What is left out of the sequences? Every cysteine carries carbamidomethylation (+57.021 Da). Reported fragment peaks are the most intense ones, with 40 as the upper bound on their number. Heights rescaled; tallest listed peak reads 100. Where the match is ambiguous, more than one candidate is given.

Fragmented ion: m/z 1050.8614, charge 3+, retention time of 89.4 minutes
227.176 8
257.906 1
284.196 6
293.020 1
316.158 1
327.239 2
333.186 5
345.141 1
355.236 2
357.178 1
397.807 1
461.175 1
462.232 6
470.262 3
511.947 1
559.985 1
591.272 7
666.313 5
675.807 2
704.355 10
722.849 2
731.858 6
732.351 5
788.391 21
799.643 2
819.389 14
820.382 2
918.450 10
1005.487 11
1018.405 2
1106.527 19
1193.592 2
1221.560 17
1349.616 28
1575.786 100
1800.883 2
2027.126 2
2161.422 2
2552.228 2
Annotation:
333.186	y3 +TGR
462.232	y4 +E
591.272	y5 +E
704.355	y6 +L
819.389	y7 +D
918.450	y8 +V
1005.487	y9 +S
1106.527	y10 +T
1221.560	y11 +D
1349.616	y13 +GA
731.858	y14^2 +L
1575.786	b14
788.391	b14^2
316.158	y3-17
666.313	y13-18^2
722.849	y14-18^2
227.176	int IL
284.196	int ILG
345.141	int GADT
355.236	int ILGA
357.178	int LGAD
Peptide: (ac)-KTGTAEMSSILEERILGADTSVDLEETGR
Chance of being right: 90%
Chemical formula: C130H220N36O52S
Calculated mass: 3149.5398 Da
Matched intensity: 89%
Bonds covered: 12 of 28
Protein: ATP synthase F(1) complex subunit alpha, mitochondrial (ATP5F1A, P25705)
Taxon: Homo sapiens
Order not shown by the fragments: K1-R14, G17-A18, T27-R29

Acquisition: The analysed material came from Homo sapiens. Ions fragmented via HCD.